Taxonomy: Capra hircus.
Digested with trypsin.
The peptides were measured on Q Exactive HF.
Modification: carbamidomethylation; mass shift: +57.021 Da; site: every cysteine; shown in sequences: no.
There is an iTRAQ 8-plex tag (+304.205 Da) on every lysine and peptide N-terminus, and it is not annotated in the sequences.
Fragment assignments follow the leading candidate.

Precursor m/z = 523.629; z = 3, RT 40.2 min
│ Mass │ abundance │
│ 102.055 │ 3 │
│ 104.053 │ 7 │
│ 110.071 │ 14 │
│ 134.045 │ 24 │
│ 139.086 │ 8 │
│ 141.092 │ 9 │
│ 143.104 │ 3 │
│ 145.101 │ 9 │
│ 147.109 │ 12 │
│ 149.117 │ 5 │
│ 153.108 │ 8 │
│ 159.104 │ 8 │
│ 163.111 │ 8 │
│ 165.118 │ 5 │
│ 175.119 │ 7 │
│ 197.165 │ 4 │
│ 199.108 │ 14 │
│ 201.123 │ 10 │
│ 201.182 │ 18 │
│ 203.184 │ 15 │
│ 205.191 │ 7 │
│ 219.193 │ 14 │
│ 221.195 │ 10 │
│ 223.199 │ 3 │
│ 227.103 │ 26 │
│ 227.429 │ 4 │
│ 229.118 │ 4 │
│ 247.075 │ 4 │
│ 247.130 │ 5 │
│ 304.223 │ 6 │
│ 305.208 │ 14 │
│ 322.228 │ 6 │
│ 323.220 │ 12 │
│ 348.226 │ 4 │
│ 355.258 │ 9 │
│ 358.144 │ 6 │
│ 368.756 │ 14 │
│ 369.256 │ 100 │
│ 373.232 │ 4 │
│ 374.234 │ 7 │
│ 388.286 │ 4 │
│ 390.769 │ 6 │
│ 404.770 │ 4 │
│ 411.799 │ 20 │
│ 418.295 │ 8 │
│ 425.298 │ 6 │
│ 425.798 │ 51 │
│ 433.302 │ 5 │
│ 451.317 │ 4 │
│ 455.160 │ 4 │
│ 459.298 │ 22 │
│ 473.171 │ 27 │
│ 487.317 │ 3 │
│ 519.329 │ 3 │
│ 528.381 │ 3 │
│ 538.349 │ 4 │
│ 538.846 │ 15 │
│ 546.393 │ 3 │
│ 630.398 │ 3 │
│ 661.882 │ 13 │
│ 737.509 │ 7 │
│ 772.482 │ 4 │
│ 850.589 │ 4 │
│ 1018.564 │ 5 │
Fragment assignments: 134.05 y1 +D | 247.13 y2 +I | 737.51 b1 +K | 369.26 b1^2+ | 850.59 b2 +L | 425.80 b2^2+ | 538.85 b4^2+ +PE | 661.88 b6^2+ +MD | 229.12 y2-H2O | 358.14 internal-PEM | 473.17 internal-PEMD | 102.06 E immonium | 104.05 M immonium | 305.21 intact tag
Best match: KLPEMDID
Posterior probability: 0.95
Runners-up: none close
Intensity explained: 41%
Bond coverage: 5 of 7
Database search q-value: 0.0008
Organism: Capra hircus
Measured neutral mass: 1567.865 Da
Order taken from the database: P3-E4, M5-D6